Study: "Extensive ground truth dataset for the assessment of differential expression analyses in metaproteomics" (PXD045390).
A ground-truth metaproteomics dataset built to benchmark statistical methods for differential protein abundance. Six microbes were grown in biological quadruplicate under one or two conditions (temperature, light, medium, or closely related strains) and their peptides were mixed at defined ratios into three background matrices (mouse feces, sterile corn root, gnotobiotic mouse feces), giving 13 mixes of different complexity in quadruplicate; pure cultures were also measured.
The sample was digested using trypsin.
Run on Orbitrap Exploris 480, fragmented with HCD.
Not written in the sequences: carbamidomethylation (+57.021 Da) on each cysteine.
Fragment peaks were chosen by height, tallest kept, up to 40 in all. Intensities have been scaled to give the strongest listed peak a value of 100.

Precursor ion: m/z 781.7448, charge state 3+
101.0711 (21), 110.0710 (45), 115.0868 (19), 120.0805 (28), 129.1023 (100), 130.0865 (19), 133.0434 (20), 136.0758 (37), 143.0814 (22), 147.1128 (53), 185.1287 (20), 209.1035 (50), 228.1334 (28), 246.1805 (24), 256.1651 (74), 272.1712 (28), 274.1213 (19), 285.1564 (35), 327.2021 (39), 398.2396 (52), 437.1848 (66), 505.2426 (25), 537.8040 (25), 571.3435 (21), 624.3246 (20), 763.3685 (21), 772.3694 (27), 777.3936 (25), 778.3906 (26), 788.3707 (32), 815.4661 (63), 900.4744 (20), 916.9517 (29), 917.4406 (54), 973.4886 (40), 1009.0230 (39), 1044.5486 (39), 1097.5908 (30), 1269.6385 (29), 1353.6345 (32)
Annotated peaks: 101.0711 [Imm-Q] | 115.0868 [a2] | 129.1023 [y1-H2O] | 130.0865 [y1-NH3] | 143.0814 [b2] | 147.1128 [y1] | 185.1287 [int. AL] | 246.1805 [y2] | 256.1651 [b3] | 327.2021 [b4] | 398.2396 [b5] | 537.8040 [y10 2+] | 815.4661 [y8] | 916.9517 [y17 2+] | 973.4886 [y18 2+] | 1009.0230 [y19 2+] | 1044.5486 [y20 2+] | 1097.5908 [b11] | 1269.6385 [b13]
Interpretation: AALAAIDKDLDGDMKGAEQALVK [strong]
PTMs: none; Formula: C100H171N27O35S; Precursor error: -1.1 ppm; Explained intensity: 53%; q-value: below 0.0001; Neutral mass: 2342.213 Da; Residues whose order the peaks leave open: D7-D11, G12-D13, M14-K15, G16-L21